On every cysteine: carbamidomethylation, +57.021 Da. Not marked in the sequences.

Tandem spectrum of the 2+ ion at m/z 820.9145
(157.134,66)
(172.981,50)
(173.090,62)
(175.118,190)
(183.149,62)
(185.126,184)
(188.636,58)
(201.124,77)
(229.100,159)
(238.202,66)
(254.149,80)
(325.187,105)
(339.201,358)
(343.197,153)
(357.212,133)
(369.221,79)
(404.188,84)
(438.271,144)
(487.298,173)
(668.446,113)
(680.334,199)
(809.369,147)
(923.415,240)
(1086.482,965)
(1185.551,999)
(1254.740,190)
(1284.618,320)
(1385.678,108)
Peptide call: IAATVVYNEYINDR, probability 99%
Chemical formula: C73H113N19O24 | Calculated mass: 1639.8206 Da | Precursor error: -3.7 ppm | Share of listed intensity explained: 80% | Backbone bonds with an ion: 10 of 13 | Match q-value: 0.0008 | Precursor neutral mass: 1639.814 Da | Order not fixed by the main ion series: I1-A2, Y10-I11, N12-D13
Explained peaks: 157.134 = a2; 173.090 = internal-AT; 175.118 = y1; 185.126 = b2; 201.124 = internal-TV; 339.201 = b4-H2O; 343.197 = internal-AATV; 357.212 = b4; 404.188 = y3; 438.271 = b5-H2O; 680.334 = y5; 809.369 = y6; 923.415 = y7; 1086.482 = y8; 1185.551 = y9; 1284.618 = y10; 1385.678 = y11

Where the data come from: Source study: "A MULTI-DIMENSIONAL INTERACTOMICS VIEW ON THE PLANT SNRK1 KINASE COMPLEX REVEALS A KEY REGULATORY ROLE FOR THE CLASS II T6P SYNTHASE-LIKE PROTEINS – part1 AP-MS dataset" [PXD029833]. The sample derives from Arabidopsis thaliana. Digestion was done with trypsin.